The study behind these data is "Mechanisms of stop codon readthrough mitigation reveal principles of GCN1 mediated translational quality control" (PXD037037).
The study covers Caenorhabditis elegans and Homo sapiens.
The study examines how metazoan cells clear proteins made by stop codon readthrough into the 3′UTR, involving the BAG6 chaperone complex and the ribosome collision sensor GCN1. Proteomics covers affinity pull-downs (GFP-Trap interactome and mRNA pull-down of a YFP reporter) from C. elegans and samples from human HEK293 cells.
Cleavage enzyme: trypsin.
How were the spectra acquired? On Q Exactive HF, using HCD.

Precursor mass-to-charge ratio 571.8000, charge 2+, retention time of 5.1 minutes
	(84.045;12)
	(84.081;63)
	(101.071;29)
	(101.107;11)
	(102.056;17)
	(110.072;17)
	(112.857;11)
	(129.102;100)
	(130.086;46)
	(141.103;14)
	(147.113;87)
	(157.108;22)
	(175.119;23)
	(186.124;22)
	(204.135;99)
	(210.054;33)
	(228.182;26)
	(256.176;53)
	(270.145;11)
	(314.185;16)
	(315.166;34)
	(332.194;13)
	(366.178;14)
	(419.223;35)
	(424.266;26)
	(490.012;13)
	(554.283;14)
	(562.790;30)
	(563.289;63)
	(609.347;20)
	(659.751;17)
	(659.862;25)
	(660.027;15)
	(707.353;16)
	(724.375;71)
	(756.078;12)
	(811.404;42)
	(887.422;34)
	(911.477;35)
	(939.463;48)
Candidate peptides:
* RVPAGQDSQGK (prob. 0.99)
Chemical formula: C46H79N17O17
Monoisotopic mass: 1141.5840 Da
Bond coverage: 7 of 10
Source protein: MICOS complex subunit Mic10 (F54A3.5, Q9N4K0)
Taxon: Caenorhabditis elegans
Stretches of unproven order: R1-V2, P3-A4, G5-Q6
Fragment annotation: 129.102 y1-H2O, 204.135 y2, 147.113 y1, 724.375 b7, 84.081 immonium K-NH3, 563.289 prec-NH3^2, 256.176 b2, 939.463 b9, 130.086 y1-NH3, 811.404 b8, 419.223 y4, 887.422 y9, 315.166 y3-NH3, 562.790 prec-H2O^2, 101.071 immonium Q, 228.182 a2, 424.266 b4, 186.124 y2-H2O, 609.347 b6, 314.185 y3-H2O, 707.353 b7-NH3, 332.194 y3, 84.045 immonium Q-NH3, 101.107 immonium K